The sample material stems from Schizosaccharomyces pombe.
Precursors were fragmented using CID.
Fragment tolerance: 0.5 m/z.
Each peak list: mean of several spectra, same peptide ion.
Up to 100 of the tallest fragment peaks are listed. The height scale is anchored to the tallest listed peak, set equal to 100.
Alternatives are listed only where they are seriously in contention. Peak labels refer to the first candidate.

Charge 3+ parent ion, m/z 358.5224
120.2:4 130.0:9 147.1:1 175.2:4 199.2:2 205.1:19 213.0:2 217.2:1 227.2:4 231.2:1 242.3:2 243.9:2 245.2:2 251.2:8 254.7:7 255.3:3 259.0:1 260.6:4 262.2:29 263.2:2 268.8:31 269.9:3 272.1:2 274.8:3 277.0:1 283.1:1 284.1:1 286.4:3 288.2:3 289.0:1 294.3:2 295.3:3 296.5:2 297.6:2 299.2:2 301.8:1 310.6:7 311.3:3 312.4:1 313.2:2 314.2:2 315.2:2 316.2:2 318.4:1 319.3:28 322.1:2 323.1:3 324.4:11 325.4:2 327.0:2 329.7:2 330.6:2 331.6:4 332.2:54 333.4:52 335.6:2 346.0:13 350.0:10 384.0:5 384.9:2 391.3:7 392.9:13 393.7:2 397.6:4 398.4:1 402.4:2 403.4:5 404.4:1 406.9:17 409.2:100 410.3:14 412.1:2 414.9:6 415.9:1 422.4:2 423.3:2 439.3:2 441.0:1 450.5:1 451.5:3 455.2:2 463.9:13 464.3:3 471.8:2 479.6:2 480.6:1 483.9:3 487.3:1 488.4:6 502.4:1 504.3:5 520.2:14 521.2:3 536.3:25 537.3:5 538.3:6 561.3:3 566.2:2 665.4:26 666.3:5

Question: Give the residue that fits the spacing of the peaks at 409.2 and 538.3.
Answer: Gap 129.1: glutamate (E), residue mass 129.0.

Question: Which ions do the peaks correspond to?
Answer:
m/z 175.2: y1
m/z 262.2: y2
m/z 409.2: y3
m/z 205.1: y3²⁺
m/z 538.3: y4
m/z 251.2: b2
m/z 536.3: b4
m/z 268.8: b4²⁺
m/z 665.4: b5
m/z 406.9: b6²⁺
m/z 332.2: b3-H2O
m/z 324.4: b5-H2O²⁺
m/z 120.2: immonium F
m/z 410.3: y3 isotope
m/z 537.3: b4 isotope
m/z 666.3: b5 isotope

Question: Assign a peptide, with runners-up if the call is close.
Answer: IHVWEFSR
Match confidence: 0.99

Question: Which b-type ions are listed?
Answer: b2, b4, b5 and b6.

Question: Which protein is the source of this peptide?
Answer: Probable glutamate--tRNA ligase, cytoplasmic (gus1, O13775), residues 427 to 434.

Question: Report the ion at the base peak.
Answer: m/z 409.2 represents y3, namely the last 3 residues (FSR), charge 1+.

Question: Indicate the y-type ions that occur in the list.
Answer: y1, y2, y3 and y4.